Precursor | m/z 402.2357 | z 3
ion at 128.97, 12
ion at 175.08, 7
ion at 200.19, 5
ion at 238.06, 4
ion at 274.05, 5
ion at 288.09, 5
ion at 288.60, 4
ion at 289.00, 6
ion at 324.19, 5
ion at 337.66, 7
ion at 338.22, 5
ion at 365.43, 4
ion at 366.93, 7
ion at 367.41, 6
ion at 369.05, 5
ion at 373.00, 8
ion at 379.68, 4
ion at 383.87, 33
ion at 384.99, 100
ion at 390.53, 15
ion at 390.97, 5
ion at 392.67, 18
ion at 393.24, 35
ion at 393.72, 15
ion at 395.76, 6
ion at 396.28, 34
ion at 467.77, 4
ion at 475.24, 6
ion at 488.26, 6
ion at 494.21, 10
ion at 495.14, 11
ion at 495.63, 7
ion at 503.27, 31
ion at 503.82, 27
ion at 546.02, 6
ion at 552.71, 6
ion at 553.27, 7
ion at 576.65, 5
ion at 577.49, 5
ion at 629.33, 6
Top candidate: AKAASEATSLKK (prob. 0.90)
Calculated monoisotopic mass: 1203.6823 Da
Share of listed intensity explained: 22%
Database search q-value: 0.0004
Matched peaks: precursor-H2O+++ = 396.28, y10++ = 503.27, y1-H2O = 128.97, y10-H2O++ = 494.21, y4 = 475.24, b7 = 629.33, b2 = 200.19, y9++ = 467.77

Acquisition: The specimen is from Arabidopsis thaliana. Recorded for this sample: strain: Col-0; material: seedlings; time: 12 days growth; extract: Strep-Tactin affinity purification of TST-AGO1 complexes. Peptides were produced with trypsin as the protease. Measured on Orbitrap Fusion (CID). Low-resolution MS/MS; allow 0.5 m/z on fragment masses.